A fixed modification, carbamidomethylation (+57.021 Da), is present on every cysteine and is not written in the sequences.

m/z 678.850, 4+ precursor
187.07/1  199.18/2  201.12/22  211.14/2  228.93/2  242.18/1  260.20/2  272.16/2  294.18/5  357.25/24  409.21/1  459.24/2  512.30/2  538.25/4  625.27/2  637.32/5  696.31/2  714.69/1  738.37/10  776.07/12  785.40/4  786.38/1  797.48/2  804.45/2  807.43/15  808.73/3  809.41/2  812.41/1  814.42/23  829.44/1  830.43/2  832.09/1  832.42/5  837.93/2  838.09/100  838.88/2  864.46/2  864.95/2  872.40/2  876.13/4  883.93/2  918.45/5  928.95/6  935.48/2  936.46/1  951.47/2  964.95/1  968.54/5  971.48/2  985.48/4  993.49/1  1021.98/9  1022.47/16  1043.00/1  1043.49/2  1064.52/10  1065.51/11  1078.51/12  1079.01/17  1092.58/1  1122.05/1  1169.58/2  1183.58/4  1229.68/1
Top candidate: SLADIAREEASNFRSNFGYNIPLK
Probability correct: 0.99
Modifications: none | Theoretical neutral mass: 2711.3667 Da | Share of listed intensity explained: 56% | Bonds covered: 12 of 23 | Protein: Proteasome subunit alpha type-3 (Psma3, O70435) | Protein positions: 87-110 | Neutral mass: 2711.371 Da
Fragment ions:
187.07/1 [internal AD]  199.18/2 [?]  201.12/22 [b(2)+]  211.14/2 [internal IP]  228.93/2 [?]  242.18/1 [y(2)-H2O+]  260.20/2 [y(2)+]  272.16/2 [b(3)+]  294.18/5 [?]  357.25/24 [y(3)+]  409.21/1 [?]  459.24/2 [?]  512.30/2 [?]  538.25/4 [?]  625.27/2 [?]  637.32/5 [?]  696.31/2 [?]  714.69/1 [y(18)+++]  738.37/10 [y(19)+++]  776.07/12 [y(20)+++]  785.40/4 [y(13)++]  786.38/1 [?]  797.48/2 [?]  804.45/2 [y(7)+]  807.43/15 [?]  808.73/3 [?]  809.41/2 [?]  812.41/1 [?]  814.42/23 [y(21)+++]  829.44/1 [?]  830.43/2 [?]  832.09/1 [?]  832.42/5 [?]  837.93/2 [?]  838.09/100 [y(22)+++]  838.88/2 [?]  864.46/2 [y(15)++]  864.95/2 [y(15)++ iso1]  872.40/2 [?]  876.13/4 [?]  883.93/2 [?]  918.45/5 [?]  928.95/6 [y(16)++]  935.48/2 [?]  936.46/1 [?]  951.47/2 [?]  964.95/1 [?]  968.54/5 [?]  971.48/2 [?]  985.48/4 [b(9)+]  993.49/1 [y(17)++]  1021.98/9 [?]  1022.47/16 [?]  1043.00/1 [?]  1043.49/2 [?]  1064.52/10 [?]  1065.51/11 [?]  1078.51/12 [?]  1079.01/17 [?]  1092.58/1 [?]  1122.05/1 [?]  1169.58/2 [b(21)-H2O++]  1183.58/4 [?]  1229.68/1 [?]

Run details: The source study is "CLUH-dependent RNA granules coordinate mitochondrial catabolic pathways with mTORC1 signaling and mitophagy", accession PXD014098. Source species: Mus musculus. Proteins were cut into peptides with trypsin. Peptides were fragmented with HCD and the spectra were recorded on Q Exactive.